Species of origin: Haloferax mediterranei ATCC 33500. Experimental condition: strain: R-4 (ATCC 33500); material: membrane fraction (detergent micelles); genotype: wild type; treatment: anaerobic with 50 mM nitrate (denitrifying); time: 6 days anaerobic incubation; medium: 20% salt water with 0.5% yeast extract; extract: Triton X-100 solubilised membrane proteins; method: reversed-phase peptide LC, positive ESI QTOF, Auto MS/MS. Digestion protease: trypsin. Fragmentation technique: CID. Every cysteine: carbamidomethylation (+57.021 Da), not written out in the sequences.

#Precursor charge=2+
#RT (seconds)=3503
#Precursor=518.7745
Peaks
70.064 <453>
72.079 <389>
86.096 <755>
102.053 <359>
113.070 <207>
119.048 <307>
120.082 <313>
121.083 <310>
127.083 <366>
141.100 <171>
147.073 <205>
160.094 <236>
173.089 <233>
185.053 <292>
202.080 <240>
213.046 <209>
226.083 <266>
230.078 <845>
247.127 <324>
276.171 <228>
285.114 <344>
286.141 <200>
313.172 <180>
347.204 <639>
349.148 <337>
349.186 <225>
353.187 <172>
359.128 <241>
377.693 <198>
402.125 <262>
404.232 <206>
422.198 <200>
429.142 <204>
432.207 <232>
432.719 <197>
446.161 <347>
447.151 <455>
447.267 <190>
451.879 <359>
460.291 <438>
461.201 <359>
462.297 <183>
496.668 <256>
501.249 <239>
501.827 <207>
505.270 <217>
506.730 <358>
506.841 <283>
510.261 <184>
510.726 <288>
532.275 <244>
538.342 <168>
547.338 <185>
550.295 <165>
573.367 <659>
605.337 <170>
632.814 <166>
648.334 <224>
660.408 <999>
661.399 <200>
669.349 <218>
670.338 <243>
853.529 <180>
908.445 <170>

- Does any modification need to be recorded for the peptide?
  Nope.

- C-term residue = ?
  Arginine [R].

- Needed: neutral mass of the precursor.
  The neutral mass is 1035.534 Da, from (m/z − 1.00728) × 2.

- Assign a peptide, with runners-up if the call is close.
  DNFSILATR
Confidence: very strong, 99%

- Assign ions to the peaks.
  276.171 is y2+ | 347.204 is y3+ | 460.291 is y4+ | 573.367 is y5+ | 660.408 is y6+ | 230.078 is b2+ | 446.161 is b4-H2O+ | 447.151 is b4-NH3+ | 202.080 is a2+ | 349.148 is a3+ | 510.261 is parent-NH3++ | 86.096 is imm(L/I) | 120.082 is imm(F)

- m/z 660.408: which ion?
  The m/z 660.408 peak is y6+, meaning the last 6 residues (SILATR), charge 1+.

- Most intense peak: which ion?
  The peak at m/z 660.408 belongs to y6+, i.e. the last 6 residues (SILATR), charge 1+.